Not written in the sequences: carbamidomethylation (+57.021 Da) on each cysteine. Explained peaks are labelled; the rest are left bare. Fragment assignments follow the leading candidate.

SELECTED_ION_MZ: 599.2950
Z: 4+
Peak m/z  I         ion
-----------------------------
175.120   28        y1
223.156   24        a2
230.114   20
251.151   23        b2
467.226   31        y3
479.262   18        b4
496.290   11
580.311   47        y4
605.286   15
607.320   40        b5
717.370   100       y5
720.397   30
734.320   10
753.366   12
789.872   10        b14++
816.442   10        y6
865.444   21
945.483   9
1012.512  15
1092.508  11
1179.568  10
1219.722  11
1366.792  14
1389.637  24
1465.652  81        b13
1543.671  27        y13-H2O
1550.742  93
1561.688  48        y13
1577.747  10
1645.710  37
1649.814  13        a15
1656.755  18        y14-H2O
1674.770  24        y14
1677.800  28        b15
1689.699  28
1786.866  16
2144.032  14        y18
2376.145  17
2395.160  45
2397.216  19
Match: HIEVQLLGDNHGNIVHLYER + a calcium ion in place of two protons (+37.947 Da) (site open), probability 90%
Source protein: Pyruvate carboxylase (SMACR_05967, A0A8S8ZUM7)
Location: 231-250
Protein's organism: Sordaria macrospora

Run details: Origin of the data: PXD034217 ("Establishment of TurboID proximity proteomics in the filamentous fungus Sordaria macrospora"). Origin (species): Sordaria macrospora. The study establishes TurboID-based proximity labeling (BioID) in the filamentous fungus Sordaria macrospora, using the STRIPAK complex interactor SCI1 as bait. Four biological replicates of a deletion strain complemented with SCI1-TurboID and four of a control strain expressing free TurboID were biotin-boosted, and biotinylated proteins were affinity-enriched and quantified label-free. Mycelium ground in liquid nitrogen, lysed, SDS-denatured; biotinylated proteins enriched on Strep-Tactin Sepharose, short SDS-PAGE, in-gel trypsin digest, C18 StageTips; nanoLC C18 50 cm, Q Exactive HF, HCD, label-free quantification (MaxQuant). Sample conditions: material: mycelium; medium: Sordaria Westergaard's medium with 50 nM biotin and 40 mg/L arginine; time: 4 days growth; treatment: biotin boost 10 µM, 30 min; extract: biotin affinity purification (Strep-Tactin). Protease for the digest: trypsin. The instrument in this experiment was Q Exactive HF. Peaks come from MaxQuant's processed lists, in which most multiply charged fragments are given as 1+.